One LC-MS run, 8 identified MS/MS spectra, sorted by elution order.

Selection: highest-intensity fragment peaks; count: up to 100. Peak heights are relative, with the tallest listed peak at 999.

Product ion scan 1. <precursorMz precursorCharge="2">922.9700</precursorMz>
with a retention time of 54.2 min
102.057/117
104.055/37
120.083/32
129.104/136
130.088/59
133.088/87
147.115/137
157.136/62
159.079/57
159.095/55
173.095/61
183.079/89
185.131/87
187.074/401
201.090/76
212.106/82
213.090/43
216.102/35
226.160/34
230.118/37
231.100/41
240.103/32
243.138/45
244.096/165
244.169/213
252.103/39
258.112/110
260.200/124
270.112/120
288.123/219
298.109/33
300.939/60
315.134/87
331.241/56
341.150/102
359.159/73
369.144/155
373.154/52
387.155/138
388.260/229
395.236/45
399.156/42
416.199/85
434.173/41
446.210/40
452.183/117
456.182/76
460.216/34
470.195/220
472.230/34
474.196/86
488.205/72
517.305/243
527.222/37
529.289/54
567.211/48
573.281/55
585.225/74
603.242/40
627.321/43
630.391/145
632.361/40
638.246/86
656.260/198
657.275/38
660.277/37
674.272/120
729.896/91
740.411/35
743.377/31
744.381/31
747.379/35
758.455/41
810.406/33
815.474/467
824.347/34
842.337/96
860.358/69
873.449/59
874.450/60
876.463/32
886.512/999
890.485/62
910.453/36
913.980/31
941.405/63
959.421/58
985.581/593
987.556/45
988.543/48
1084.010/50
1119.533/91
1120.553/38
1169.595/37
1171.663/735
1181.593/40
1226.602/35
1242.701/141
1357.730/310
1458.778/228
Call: EAGETN[Deamidated]AWVAGQIEGALK
P(correct): 99%
Lower-ranked matches: nothing close
Fragment assignments:
a1 102.06
y1-H2O 129.10
y1-NH3 130.09
y1 147.12
internal-AL-CO 157.14
internal-GE-CO 159.08
imm. W 159.10
a2 173.10
b2-H2O 183.08
internal-AL 185.13
internal-GE 187.07
b2 201.09
internal-ET-H2O 213.09
a3 230.12
internal-ET 231.10
b3-H2O 240.10
internal-IE 243.14
b3 258.11
y2 260.20
internal-GET-H2O 270.11
internal-GET 288.12
y3 331.24
a4 359.16
b4-H2O 369.14
internal-N[Deamidated]AW 373.15
b4 387.16
y4 388.26
b5-H2O 470.20
b5 488.21
y5 517.31
b6-H2O 585.23
y6 630.39
b7-H2O 656.26
b7 674.27
y14^2 729.90
y7 758.46
y8 815.47
b8-H2O 842.34
b8 860.36
y9 886.51
b9-H2O 941.41
b9 959.42
y10 985.58
y11 1171.66
y12 1242.70
y13 1357.73
y14 1458.78

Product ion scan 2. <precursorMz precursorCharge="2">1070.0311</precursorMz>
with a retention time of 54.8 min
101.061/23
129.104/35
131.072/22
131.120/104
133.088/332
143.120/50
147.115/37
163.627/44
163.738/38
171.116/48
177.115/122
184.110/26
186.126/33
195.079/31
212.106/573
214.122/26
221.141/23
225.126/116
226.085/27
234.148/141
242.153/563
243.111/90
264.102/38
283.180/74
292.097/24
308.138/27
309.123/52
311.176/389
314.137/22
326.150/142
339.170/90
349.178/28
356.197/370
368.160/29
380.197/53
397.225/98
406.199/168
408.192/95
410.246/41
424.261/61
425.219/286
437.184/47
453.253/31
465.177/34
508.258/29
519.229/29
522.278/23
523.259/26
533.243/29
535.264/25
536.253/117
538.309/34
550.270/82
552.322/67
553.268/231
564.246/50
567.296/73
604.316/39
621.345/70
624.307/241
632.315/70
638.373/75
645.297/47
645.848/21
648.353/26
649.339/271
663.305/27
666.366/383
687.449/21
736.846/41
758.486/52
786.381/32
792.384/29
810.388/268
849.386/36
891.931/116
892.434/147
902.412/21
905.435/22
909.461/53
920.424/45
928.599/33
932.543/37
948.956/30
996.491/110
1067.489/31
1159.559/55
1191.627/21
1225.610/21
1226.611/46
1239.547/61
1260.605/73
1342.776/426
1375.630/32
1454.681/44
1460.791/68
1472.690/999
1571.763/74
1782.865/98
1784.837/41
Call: LQNPNVPDTYSVWAFGDSK picked at isotope +1
P(correct): 99%
Lower-ranked matches: nothing close
Fragment assignments:
y1-H2O 129.10
y1 147.12
internal-NP-CO 184.11
internal-NV-CO 186.13
internal-NP 212.11
internal-NV 214.12
b2-NH3 225.13
y2 234.15
b2 242.15
internal-QN 243.11
internal-PNV 311.18
internal-PDT 314.14
internal-NPN 326.15
b3-NH3 339.17
y3 349.18
b3 356.20
y4 406.20
internal-NPNV 425.22
b4 453.25
internal-PNVPD 523.26
y5-H2O 535.26
b5-NH3 550.27
y5 553.27
b5 567.30
y6 624.31
a6 638.37
b6-H2O 648.35
b6-NH3 649.34
internal-PDTYSV 663.31
b6 666.37
y13^2 736.85
y14^2 786.38
y7-H2O 792.38
y7 810.39
y16^2 891.93
y8-NH3 892.43
y8 909.46
y17^2 948.96
y9 996.49
y10 1159.56
y11 1260.61
y12 1375.63
y13-H2O 1454.68
y13 1472.69
y14 1571.76
y16 1782.87

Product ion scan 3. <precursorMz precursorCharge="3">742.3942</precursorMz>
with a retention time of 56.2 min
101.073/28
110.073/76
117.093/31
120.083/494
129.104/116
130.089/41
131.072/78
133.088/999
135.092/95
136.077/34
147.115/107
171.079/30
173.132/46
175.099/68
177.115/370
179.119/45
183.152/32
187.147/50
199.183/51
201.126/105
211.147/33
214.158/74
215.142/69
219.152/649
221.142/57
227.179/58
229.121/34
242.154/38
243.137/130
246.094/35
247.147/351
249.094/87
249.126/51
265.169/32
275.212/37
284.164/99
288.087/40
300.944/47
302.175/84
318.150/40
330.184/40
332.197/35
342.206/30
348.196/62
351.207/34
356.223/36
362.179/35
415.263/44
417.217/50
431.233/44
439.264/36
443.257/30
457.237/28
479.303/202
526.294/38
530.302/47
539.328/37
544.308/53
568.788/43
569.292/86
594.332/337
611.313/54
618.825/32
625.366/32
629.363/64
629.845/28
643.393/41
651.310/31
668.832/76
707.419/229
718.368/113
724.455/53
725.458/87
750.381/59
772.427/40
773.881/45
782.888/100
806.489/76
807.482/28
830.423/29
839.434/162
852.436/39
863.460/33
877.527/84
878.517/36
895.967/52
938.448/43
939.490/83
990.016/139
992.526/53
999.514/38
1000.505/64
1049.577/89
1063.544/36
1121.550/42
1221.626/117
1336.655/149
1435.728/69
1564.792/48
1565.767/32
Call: VFTSLLEVDGDGDAVLN[Deamidated]GFKK
P(correct): 99%
Lower-ranked matches: nothing close
Fragment assignments:
imm. F 120.08
y1-H2O 129.10
y1-NH3 130.09
y1 147.12
internal-SL-CO 173.13
internal-LL-CO 199.18
internal-SL 201.13
internal-LE-CO 215.14
a2 219.15
internal-LL 227.18
internal-EV 229.12
internal-LE 243.14
b2 247.15
internal-FT 249.13
y2 275.21
internal-TSL-H2O 284.16
internal-DGD 288.09
internal-TSL 302.18
b3-H2O 330.18
internal-LEV 342.21
b3 348.20
internal-LLE 356.22
internal-TSLL 415.26
b4-H2O 417.22
y8^2 439.26
internal-SLLE 443.26
internal-LEVD 457.24
y4 479.30
b5-H2O 530.30
y5 594.33
y12^2 611.31
b6-H2O 643.39
y13^2 668.83
y6 707.42
y14^2 718.37
b7-H2O 772.43
y15-H2O^2 773.88
y15^2 782.89
y7 806.49
y16-H2O^2 830.42
y16^2 839.43
y8 877.53
y17^2 895.97
y18^2 939.49
y19^2 990.02
y10 1049.58
y20^2 1063.54
y12 1221.63
y13 1336.66
y14 1435.73

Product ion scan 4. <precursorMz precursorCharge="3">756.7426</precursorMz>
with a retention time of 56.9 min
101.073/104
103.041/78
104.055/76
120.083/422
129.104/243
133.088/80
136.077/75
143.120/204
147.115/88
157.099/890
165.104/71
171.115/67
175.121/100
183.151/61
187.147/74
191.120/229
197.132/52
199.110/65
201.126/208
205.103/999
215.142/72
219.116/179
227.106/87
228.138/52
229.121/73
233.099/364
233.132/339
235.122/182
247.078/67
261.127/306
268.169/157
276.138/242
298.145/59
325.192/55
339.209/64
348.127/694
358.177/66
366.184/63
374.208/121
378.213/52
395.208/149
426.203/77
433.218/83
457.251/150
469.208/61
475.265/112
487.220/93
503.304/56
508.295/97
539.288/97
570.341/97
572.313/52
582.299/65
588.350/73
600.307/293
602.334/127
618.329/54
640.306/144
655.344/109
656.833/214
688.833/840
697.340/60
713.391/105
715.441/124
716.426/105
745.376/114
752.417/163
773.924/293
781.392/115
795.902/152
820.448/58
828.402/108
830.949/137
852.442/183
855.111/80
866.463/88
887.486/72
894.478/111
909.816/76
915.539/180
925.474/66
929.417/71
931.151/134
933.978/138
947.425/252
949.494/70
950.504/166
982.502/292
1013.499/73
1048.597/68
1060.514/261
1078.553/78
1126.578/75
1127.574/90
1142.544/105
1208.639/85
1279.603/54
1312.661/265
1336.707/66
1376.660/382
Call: AFFQLNPIQTNVLYDEARK picked at isotope +1
P(correct): 90%
Lower-ranked matches: nothing close
Fragment assignments:
imm. Q 101.07
imm. F 120.08
y1-H2O 129.10
imm. Y 136.08
y1 147.12
a2 191.12
b2 219.12
b3 366.18
y4 503.30
y5-H2O 600.31
y5 618.33
y13^2 773.92
y6 781.39
y14^2 830.95
y15^2 887.49
y7 894.48
y10 1208.64
y11 1336.71

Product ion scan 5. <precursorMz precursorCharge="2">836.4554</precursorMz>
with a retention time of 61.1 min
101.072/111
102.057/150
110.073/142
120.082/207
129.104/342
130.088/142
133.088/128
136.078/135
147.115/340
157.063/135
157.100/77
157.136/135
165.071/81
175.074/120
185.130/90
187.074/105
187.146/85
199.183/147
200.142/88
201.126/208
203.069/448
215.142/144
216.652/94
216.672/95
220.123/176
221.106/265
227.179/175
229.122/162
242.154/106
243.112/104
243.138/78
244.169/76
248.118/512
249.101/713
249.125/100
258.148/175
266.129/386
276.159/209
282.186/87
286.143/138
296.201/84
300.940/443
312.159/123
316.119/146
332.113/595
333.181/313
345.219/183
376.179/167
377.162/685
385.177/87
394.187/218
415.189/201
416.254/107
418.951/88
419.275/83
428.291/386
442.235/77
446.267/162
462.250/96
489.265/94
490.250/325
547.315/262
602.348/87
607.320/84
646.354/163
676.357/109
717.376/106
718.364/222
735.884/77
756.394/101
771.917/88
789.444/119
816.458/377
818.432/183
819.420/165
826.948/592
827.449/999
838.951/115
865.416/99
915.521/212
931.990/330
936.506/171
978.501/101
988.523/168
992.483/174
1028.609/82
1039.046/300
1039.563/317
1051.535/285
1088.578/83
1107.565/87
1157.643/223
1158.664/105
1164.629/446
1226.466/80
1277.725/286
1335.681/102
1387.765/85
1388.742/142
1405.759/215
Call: QHQLLDFLETLGEK picked at isotope +1
P(correct): 99%
Lower-ranked matches: nothing close
Fragment assignments:
a1 101.07
imm. E 102.06
imm. H 110.07
imm. F 120.08
y1-H2O 129.10
y1-NH3 130.09
y1 147.12
internal-GE 187.07
internal-TL-CO 187.15
internal-LL-CO 199.18
internal-LD-CO 201.13
internal-TL 215.14
internal-LL 227.18
internal-LD 229.12
internal-QL 242.15
internal-LE 243.14
b2-H2O 248.12
b2-NH3 249.10
y2-H2O 258.15
b2 266.13
y2 276.16
y3 333.18
b3-H2O 376.18
b3-NH3 377.16
b3 394.19
y4 446.27
b4-H2O 489.27
b4-NH3 490.25
y5 547.32
b5-H2O 602.35
y6 676.36
b6-H2O 717.38
b6-NH3 718.36
y13^2 771.92
y7 789.44
prec-H2O^2 826.95
prec-NH3^2 827.45
b7-NH3 865.42
y8 936.51
b8-NH3 978.50
y9 1051.54
b9-NH3 1107.57
y10 1164.63
y11 1277.73
y12-H2O 1387.77
y12-NH3 1388.74
y12 1405.76

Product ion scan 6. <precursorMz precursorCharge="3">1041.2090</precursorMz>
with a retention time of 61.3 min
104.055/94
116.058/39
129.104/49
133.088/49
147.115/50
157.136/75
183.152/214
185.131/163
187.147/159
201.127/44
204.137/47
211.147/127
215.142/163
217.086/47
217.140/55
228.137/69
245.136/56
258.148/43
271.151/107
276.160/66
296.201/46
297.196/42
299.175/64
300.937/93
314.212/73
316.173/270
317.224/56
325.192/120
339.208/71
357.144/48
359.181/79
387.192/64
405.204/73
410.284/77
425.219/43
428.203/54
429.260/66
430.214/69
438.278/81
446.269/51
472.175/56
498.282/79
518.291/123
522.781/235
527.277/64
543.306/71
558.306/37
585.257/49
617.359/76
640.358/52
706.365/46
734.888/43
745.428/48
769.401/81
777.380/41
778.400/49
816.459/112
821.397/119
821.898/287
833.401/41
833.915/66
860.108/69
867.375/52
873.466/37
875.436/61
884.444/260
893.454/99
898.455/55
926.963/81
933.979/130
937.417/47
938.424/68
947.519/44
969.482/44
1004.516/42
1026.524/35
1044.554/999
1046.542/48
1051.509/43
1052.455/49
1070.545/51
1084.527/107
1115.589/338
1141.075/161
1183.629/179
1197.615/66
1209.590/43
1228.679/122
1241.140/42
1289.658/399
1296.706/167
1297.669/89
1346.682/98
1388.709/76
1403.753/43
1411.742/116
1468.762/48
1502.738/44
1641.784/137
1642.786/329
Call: ALMLNPSILC[Carbamidomethyl]FDEPTSALDRESTIEIGK picked at isotope +1
P(correct): 99%
Lower-ranked matches: nothing close
Fragment assignments:
imm. M 104.06
y1-H2O 129.10
y1 147.12
a2 157.14
b2 185.13
y2 204.14
b3 316.17
y3 317.22
b4 429.26
y4 446.27
b5 543.31
b6 640.36
y16^2 873.47
y18^2 1004.52
y19^2 1084.53
y20^2 1141.08
y21^2 1197.62
y22^2 1241.14
y23^2 1289.66
y24^2 1346.68
y26^2 1468.76

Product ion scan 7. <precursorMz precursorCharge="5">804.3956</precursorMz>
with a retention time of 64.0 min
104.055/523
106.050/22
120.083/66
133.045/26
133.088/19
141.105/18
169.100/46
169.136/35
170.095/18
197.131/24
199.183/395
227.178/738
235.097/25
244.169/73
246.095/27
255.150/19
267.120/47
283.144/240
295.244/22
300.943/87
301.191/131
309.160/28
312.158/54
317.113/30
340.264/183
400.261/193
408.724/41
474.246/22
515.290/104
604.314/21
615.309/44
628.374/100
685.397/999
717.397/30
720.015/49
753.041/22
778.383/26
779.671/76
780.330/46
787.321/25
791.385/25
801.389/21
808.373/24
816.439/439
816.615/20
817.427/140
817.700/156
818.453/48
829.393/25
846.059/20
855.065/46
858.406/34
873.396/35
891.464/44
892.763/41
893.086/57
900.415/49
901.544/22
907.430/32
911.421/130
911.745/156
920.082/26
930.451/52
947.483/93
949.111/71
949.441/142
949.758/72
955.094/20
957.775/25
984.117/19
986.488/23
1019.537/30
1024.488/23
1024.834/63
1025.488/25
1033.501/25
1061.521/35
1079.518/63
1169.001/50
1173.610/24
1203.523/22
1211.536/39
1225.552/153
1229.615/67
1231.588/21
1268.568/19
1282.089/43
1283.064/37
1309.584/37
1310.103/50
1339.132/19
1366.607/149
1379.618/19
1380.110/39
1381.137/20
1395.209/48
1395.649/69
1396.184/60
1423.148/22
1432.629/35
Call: LILPVDSVC[Carbamidomethyl]ATEFSNDVPTEIHEAIPANMMGLDVGPK, carrying a calcium ion in place of two protons (+37.947 Da) at an undetermined site
P(correct): 90%
Lower-ranked matches: nothing close
Fragment assignments:
imm. M 104.06
imm. F 120.08
imm. C(cam) 133.05
internal-PA-CO 141.11
internal-PA 169.10
internal-PV-CO 169.14
internal-PV 197.13
a2 199.18
b2 227.18
y2 244.17
internal-NM 246.10
internal-PAN 283.14
y3 301.19
internal-PVD 312.16
internal-SND 317.11
b3 340.26
y4 400.26
y8^2 408.72
y9^2 474.25
y5 515.29
y12^2 615.31
y6 628.37
y7 685.40
y20^3 720.02
y21^3 753.04
y22^3 791.39
y8 816.44
y23^3 829.39
y24^3 858.41
y25^3 907.43
y9-NH3 930.45
y9 947.48
y10 1061.52
y20^2 1079.52
y12 1229.62

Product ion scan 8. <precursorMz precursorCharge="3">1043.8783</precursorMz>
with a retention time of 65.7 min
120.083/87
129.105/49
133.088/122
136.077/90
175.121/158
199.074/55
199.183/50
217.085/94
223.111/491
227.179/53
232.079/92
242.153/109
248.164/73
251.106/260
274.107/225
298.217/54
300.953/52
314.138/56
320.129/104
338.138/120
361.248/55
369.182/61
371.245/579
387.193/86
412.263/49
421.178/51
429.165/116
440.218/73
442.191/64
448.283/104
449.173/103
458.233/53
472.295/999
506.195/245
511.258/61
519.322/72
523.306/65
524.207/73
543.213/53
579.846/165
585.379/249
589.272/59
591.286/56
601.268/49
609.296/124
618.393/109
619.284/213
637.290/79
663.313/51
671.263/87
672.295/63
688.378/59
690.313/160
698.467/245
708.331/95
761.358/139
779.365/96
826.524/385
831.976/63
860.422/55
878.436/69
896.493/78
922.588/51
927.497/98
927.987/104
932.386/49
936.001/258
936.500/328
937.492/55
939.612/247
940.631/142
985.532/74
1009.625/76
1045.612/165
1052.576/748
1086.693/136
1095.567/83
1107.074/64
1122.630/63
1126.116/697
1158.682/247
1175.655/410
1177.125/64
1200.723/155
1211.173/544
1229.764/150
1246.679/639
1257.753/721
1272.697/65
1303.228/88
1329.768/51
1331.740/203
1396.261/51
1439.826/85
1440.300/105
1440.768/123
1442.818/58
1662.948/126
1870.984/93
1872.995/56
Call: SYSEGLAAVFPQSEPIKSDLLYDVASLTK picked at isotope +1
P(correct): 90%
Lower-ranked matches: nothing close
Fragment assignments:
imm. F 120.08
y1-H2O 129.11
imm. Y 136.08
internal-SE-H2O 199.07
internal-LL-CO 199.18
internal-SE 217.09
a2 223.11
internal-LL 227.18
internal-GLA 242.15
y2 248.16
b2 251.11
internal-SEG 274.11
internal-SEP 314.14
b3-H2O 320.13
b3 338.14
y3 361.25
internal-SEGL 387.19
y4 448.28
b4-H2O 449.17
b5-H2O 506.20
y5 519.32
b5 524.21
a6 609.30
y6 618.39
b6-H2O 619.28
b6 637.29
b7-H2O 690.31
b7 708.33
b8-H2O 761.36
b8 779.37
y15^2 831.98
b9-H2O 860.42
b9 878.44
y16^2 896.49
b18-H2O^2 937.49
y19^2 1052.58
y20^2 1126.12
y21^2 1175.66
y22^2 1211.17
y23^2 1246.68
y24^2 1303.23
y25^2 1331.74
y26^2 1396.26
y15 1662.95

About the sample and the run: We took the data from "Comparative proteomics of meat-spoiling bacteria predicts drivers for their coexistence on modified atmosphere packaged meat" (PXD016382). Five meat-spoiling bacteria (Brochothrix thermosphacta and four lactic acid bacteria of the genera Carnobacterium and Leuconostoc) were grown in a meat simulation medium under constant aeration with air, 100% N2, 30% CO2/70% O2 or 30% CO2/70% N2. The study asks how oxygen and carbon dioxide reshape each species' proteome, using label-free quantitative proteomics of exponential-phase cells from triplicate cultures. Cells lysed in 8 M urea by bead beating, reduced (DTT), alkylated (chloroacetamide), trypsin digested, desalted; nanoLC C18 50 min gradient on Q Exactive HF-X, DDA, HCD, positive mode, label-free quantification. The sample: material: bacterial cells; medium: meat simulation medium; time: exponential growth phase. Digestion of the proteins employed trypsin. MS2 spectra: HCD, acquired on Q Exactive HF-X.